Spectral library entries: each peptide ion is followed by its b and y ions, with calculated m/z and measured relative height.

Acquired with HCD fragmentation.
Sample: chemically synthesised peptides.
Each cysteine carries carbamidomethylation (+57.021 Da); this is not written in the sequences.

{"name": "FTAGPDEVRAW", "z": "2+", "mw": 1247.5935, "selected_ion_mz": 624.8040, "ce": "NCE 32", "mz": [205.097, 249.123, 276.134, 377.182, 432.235, 436.717, 465.227, 500.746, 531.304, 551.270, 660.346, 775.373, 872.426, 929.448, 973.474, 1000.485, 1101.532], "abundance": [130, 230, 50, 30, 140, 659, 210, 30, 310, 30, 320, 310, 669, 949, 20, 999, 130], "annotation": ["y1", "b2", "y2", "b4", "y3", "y7^2", "y8^2", "y9^2", "y4", "y10^2", "y5", "y6", "y7", "y8", "b9", "y9", "y10"]}

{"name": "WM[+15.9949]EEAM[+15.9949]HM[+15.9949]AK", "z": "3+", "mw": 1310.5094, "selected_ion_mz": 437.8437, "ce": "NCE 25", "mz": [147.113, 218.150, 251.626, 325.143, 334.122, 360.662, 365.185, 425.183, 463.165, 489.705, 502.244, 547.691, 563.222, 583.209, 592.207, 649.280, 663.244, 720.317, 849.359, 978.402], "abundance": [70, 60, 50, 50, 100, 110, 110, 90, 20, 410, 240, 20, 999, 60, 80, 60, 70, 70, 50, 10], "annotation": ["y1", "y2", "y4^2", "y5^2", "b2", "y6^2", "y3", "y7^2", "b3", "y8^2", "y4", "b8^2", "y9^2", "b9^2", "b4", "y5", "b5", "y6", "y7", "y8"]}

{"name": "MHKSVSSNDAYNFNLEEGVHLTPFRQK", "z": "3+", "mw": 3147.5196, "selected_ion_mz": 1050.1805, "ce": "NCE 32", "mz": [147.113, 269.107, 379.187, 397.202, 431.272, 484.234, 493.722, 513.796, 529.240, 583.302, 591.841, 610.772, 656.362, 667.793, 670.334, 675.394, 720.883, 741.328, 757.366, 776.441, 798.349, 834.447, 854.891, 889.525, 907.981, 919.412, 965.003, 986.436, 1012.444, 1026.584, 1046.534, 1057.473, 1082.053, 1125.653, 1139.566, 1182.674, 1196.588, 1220.536, 1240.104, 1283.620, 1311.717, 1333.154, 1334.579, 1359.635, 1376.670, 1440.759, 1481.648, 1553.844, 1667.886, 1814.955, 1928.998], "abundance": [20, 999, 20, 170, 20, 130, 10, 100, 30, 80, 60, 20, 30, 30, 40, 450, 10, 20, 30, 340, 50, 30, 30, 220, 30, 40, 40, 50, 30, 280, 50, 40, 80, 30, 30, 140, 30, 30, 50, 120, 110, 50, 40, 20, 170, 230, 20, 50, 60, 20, 30], "annotation": ["y1", "b2", "b7^2", "b3", "y3", "b4", "b9^2", "y8^2", "b10^2", "b5", "y10^2", "b11^2", "y11^2", "b12^2", "b6", "y5", "y12^2", "b13^2", "b7", "y6", "b14^2", "y14^2", "b15^2", "y7", "y15^2", "b16^2", "y16^2", "b9", "b18^2", "y8", "y17^2", "b10", "y18^2", "y9", "y19^2", "y10", "y20^2", "b11", "y21^2", "y22^2", "y11", "y23^2", "b12", "b24^2", "y24^2", "y12", "b13", "y13", "y14", "y15", "y16"]}

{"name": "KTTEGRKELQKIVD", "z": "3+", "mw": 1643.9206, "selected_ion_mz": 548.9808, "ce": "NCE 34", "mz": [134.045, 230.150, 233.113, 346.197, 465.754, 474.292, 522.296, 586.325, 593.351, 650.373, 657.872, 673.363, 706.915, 708.396, 758.920, 1171.643], "abundance": [269, 154, 999, 77, 115, 115, 192, 999, 231, 922, 115, 38, 615, 576, 807, 115], "annotation": ["y1", "b2", "y2", "y3", "b8^2", "y4", "b9^2", "b10^2", "y10^2", "b11^2", "y11^2", "b6", "b12^2", "y12^2", "y13^2", "b10"]}

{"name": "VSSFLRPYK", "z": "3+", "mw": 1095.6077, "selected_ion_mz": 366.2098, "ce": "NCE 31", "mz": [147.113, 187.108, 310.176, 338.711, 407.229, 412.245, 455.761, 499.277, 563.330, 676.414, 823.482, 910.515], "abundance": [370, 110, 110, 50, 330, 370, 290, 220, 470, 999, 769, 150], "annotation": ["y1", "b2", "y2", "y5^2", "y3", "y6^2", "y7^2", "y8^2", "y4", "y5", "y6", "y7"]}

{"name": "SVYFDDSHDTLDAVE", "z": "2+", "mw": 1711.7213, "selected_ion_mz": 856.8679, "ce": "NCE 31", "mz": [148.060, 187.108, 247.129, 318.166, 350.171, 497.239, 584.233, 698.289, 733.807, 951.384, 1066.411, 1167.459, 1216.496, 1363.565, 1395.570, 1466.607, 1526.628], "abundance": [879, 909, 999, 50, 649, 50, 120, 380, 40, 80, 260, 350, 170, 140, 789, 969, 90], "annotation": ["y1", "b2", "y2", "y3", "b3", "b4", "b10^2", "b12^2", "b13^2", "b8", "b9", "b10", "y11", "y12", "b12", "b13", "y13"]}

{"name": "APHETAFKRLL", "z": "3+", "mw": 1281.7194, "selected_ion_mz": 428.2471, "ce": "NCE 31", "mz": [132.102, 169.097, 245.186, 265.195, 306.156, 338.729, 374.247, 401.287, 424.771, 435.199, 489.293, 529.382, 536.246, 557.822, 576.320, 606.348, 676.450, 747.488, 848.535, 977.578], "abundance": [70, 110, 10, 20, 20, 110, 40, 130, 60, 10, 180, 270, 50, 999, 10, 200, 150, 60, 190, 120], "annotation": ["y1", "b2", "y2", "y4^2", "b3", "y5^2", "y6^2", "y3", "y7^2", "b4", "y8^2", "y4", "b5", "y9^2", "b10^2", "y10^2", "y5", "y6", "y7", "y8"]}

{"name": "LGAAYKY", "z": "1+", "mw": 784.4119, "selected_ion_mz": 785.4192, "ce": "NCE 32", "mz": [171.113, 182.081, 242.150, 310.176, 313.187, 473.239, 476.250, 544.277, 604.345, 615.314, 672.335], "abundance": [190, 30, 829, 999, 759, 360, 260, 110, 120, 60, 100], "annotation": ["b2", "y1", "b3", "y2", "b4", "y3", "b5", "y4", "b6", "y5", "y6"]}

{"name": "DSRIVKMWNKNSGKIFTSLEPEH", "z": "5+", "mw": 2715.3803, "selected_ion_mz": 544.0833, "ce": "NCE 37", "mz": [156.077, 191.590, 285.119, 359.167, 382.172, 415.731, 458.243, 472.251, 508.771, 511.215, 548.959, 565.792, 571.320, 586.654, 624.299, 629.840, 669.359, 686.861, 699.415, 711.331, 730.377, 758.888, 822.936, 830.455, 879.478, 1016.535], "abundance": [999, 70, 100, 50, 410, 20, 20, 60, 20, 50, 40, 20, 110, 30, 40, 50, 20, 20, 90, 30, 30, 30, 30, 30, 40, 10], "annotation": ["y1", "y3^2", "y2", "b3", "y3", "b7^2", "b11^3", "b4", "b8^2", "y4", "b14^3", "b9^2", "b5", "b15^3", "y5", "b10^2", "b17^3", "b11^2", "b6", "y6", "b12^2", "b13^2", "b14^2", "b7", "b15^2", "b8"]}

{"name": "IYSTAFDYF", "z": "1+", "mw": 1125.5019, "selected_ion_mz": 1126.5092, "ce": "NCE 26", "mz": [277.155, 329.150, 364.187, 444.177, 465.234, 536.271, 591.245, 662.282, 683.340, 763.330, 798.367, 850.362, 961.430], "abundance": [260, 330, 150, 80, 80, 619, 190, 160, 320, 180, 999, 170, 519], "annotation": ["b2", "y2", "b3", "y3", "b4", "b5", "y4", "y5", "b6", "y6", "b7", "y7", "b8"]}

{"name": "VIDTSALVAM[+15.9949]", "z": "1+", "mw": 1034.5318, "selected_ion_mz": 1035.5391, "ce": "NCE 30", "mz": [166.053, 213.160, 237.090, 328.187, 336.159, 429.234, 449.243, 516.266, 587.304, 700.388, 799.456], "abundance": [110, 110, 400, 110, 90, 140, 110, 90, 999, 370, 50], "annotation": ["y1", "b2", "y2", "b3", "y3", "b4", "y4", "b5", "b6", "b7", "b8"]}

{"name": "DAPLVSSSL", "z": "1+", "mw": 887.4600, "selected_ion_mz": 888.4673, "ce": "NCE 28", "mz": [219.134, 284.124, 306.166, 393.198, 397.208, 492.266, 496.277, 583.309, 670.341, 702.403, 757.373, 773.440], "abundance": [40, 519, 70, 60, 999, 190, 819, 250, 60, 739, 90, 20], "annotation": ["y2", "b3", "y3", "y4", "b4", "y5", "b5", "b6", "b7", "y7", "b8", "y8"]}